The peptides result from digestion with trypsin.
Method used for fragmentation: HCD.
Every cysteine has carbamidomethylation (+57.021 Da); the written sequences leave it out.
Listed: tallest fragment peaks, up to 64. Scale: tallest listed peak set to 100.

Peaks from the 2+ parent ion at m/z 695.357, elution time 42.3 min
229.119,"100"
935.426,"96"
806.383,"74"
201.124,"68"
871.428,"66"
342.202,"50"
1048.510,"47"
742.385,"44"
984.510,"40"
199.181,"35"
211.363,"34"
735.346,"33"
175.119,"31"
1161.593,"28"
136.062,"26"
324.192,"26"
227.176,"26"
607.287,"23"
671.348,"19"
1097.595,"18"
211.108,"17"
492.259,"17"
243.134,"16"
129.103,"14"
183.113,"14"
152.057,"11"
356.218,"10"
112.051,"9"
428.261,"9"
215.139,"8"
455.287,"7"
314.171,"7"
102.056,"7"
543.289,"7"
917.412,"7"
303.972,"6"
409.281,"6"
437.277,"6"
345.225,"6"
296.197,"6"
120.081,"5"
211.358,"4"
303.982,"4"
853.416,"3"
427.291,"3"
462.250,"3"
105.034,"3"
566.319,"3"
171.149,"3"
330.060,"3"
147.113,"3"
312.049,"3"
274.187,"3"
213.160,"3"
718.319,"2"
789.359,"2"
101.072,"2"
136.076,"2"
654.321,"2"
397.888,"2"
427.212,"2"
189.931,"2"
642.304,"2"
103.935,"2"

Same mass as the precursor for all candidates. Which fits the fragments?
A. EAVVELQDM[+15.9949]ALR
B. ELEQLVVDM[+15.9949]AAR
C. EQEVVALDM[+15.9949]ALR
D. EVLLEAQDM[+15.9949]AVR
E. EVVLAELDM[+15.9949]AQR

Answer: D (EVLLEAQDM[+15.9949]AVR). Number of matched b and y ions: 1 for A, 2 for B, 1 for C, 13 for D and 3 for E.

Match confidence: 0.99
Peaks accounted for:
- imm(Q), 101.07
- a1, 102.06
- y1, 175.12
- int(LL-CO), 199.18
- a2, 201.12
- b2-H2O, 211.11
- int(VL), 213.16
- int(LE-CO), 215.14
- int(LL), 227.18
- b2, 229.12
- int(LE), 243.13
- y2, 274.19
- int(LEA), 314.17
- b3-H2O, 324.19
- b3, 342.20
- y3, 345.23
- int(LLE), 356.22
- a4, 427.29
- y4-CH4SO, 428.26
- b4-H2O, 437.28
- b4, 455.29
- y4, 492.26
- y5-CH4SO, 543.29
- b5-H2O, 566.32
- y5, 607.29
- y6-CH4SO, 671.35
- y6-NH3, 718.32
- y6, 735.35
- y7-CH4SO, 742.39
- y7-NH3, 789.36
- y7, 806.38
- y8-CH4SO, 871.43
- y8-H2O, 917.41
- y8, 935.43
- y9-CH4SO, 984.51
- y9, 1048.51
- y10-CH4SO, 1097.60
- y10, 1161.59